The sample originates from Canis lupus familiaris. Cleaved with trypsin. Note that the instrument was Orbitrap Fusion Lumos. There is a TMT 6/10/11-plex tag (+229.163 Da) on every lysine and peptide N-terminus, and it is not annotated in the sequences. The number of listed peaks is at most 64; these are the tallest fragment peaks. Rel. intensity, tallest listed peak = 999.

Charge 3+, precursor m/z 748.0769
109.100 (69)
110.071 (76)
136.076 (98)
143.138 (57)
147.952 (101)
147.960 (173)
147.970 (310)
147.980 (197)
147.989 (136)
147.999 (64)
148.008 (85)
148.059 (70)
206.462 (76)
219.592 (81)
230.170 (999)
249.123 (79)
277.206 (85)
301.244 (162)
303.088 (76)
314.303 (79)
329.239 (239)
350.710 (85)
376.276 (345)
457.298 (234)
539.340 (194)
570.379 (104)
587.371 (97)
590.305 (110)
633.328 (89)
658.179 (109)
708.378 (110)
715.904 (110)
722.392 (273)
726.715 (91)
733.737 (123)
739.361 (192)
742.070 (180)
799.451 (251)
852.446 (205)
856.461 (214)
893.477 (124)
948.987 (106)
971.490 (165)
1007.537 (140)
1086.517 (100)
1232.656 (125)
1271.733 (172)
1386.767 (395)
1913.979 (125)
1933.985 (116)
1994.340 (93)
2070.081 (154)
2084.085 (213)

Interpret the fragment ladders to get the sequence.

Charge 3+ and m/z 748.0769 put the neutral mass of the precursor at 2241.209 Da.

y-ion series, C-terminus onward, starting at 19.018 (water plus a proton):
y1 376.276: +357.258 = K(+229.16)
y2 539.340: +163.064 = Y
y ion 856.461: +317.121 = a gap consistent with M + W
y ion 971.490: +115.029 = D
y ion 1086.517: +115.027 = D
y ion 1913.979: +827.462 = an unassigned stretch
Last y ion to MH+: 328.24 = V with the terminal +229.16

b series, N-terminal residue first, counted from a proton (1.007):
b1 329.239: +328.232 = V with the terminal +229.16
b2 457.298: +128.059 = Q
b3 570.379: +113.081 = L/I
b5 799.451: +229.072 = a gap consistent with D + N
b7 1271.733: +472.282 = a gap consistent with D + K(+229.16)
b8 1386.767: +115.034 = D

b 799.451 plus y 1086.517 differs from the neutral mass plus two protons by 357.26 = K(+229.16)

These steps get as far as VQL{229.072}KDD{317.121}YK, leaving the gaps open. L stands for leucine or isoleucine, which have the same mass.

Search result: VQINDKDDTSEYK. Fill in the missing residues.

229.072: ND, 229.070 by calculation
317.121: TSE, 317.122 by calculation
Its calculated mass is 2241.210 Da, and the precursor gives 2241.209.

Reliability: very strong
What each peak is: 136.076 -> imm(Y) | 230.170 -> tag ion | 301.244 -> a1+ | 329.239 -> b1+ | 376.276 -> y1+ | 457.298 -> b2+ | 539.340 -> y2+ | 570.379 -> b3+ | 722.392 -> y8++ | 742.070 -> prec-H2O+++ | 799.451 -> b5+ | 852.446 -> b11++ | 856.461 -> y5+ | 948.987 -> y12-NH3++ | 971.490 -> y6+ | 1086.517 -> y7+ | 1271.733 -> b7+ | 1386.767 -> b8+ | 1913.979 -> y12+